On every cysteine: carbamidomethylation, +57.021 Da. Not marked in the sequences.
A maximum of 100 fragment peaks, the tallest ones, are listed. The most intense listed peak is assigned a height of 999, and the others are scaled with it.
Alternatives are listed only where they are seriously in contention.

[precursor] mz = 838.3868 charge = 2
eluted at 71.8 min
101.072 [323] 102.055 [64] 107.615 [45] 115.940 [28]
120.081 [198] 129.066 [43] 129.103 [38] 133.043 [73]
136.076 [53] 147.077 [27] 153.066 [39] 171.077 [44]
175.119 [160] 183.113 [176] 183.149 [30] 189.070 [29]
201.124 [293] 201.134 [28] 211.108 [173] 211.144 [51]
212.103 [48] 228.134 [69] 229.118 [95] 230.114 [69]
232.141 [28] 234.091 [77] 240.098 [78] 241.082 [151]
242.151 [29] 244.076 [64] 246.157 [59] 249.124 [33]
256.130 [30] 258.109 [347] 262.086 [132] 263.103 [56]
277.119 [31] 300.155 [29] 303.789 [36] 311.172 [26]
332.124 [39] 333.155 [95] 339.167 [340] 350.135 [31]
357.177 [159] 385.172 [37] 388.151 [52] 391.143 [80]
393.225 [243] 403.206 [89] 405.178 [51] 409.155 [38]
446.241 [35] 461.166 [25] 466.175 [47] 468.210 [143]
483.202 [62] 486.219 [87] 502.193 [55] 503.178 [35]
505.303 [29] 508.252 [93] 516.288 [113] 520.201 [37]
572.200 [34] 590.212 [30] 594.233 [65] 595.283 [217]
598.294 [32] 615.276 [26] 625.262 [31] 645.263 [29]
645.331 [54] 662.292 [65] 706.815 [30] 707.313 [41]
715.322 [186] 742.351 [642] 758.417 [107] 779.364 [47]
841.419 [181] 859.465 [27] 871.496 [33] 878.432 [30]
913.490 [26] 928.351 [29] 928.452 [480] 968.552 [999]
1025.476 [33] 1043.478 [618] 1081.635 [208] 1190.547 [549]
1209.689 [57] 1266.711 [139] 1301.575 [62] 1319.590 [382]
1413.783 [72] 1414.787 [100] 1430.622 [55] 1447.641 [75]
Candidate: EVQEFDSVFSDFAR
Match probability: 0.99
Next best: none close
Molecular formula: C75H106N18O26 | Precursor error: +3.9 ppm | Share of listed intensity explained: 60% | Bond coverage: 12 of 13 | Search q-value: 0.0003 | Protein match: Myb-like protein X (LOC116293919, A0A6P8HNM3) | Position in protein: 49-62 | Measured neutral mass: 1674.759 Da | Order not fixed by the main ion series: E1-V2
Peak labels: y6 at 742.351; y9 at 1043.478; y10 at 1190.547; y8 at 928.452; y11 at 1319.590; internal QE at 258.109; b3-18 at 339.167; immonium Q at 101.072; a2 at 201.124; y3 at 393.225; y5 at 595.283; immonium F at 120.081; y12-18^2 at 715.322; y7 at 841.419; b2-18 at 211.108; y1 at 175.119; b3 at 357.177; b4-18 at 468.210; b2 at 229.118; y4 at 508.252; b4 at 486.219; internal QE-18 at 240.098; y12 at 1447.641; internal QE-28 at 230.114; internal VQ at 228.134; a1 at 102.055; y11-18 at 1301.575; y2 at 246.157; internal FD at 263.103; b12 at 1430.622; internal QEF at 405.178; internal FDS-18 at 332.124; internal QEFD at 520.201; internal EF-28 at 249.124; y9-18 at 1025.476; internal EF at 277.119; internal FDS at 350.135; b5-18 at 615.276

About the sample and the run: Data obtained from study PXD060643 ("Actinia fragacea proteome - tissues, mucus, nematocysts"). Sample organism: Actinia fragacea. The protease used was trypsin. Mass spectrometer: Q Exactive HF. Fragmentation method: HCD.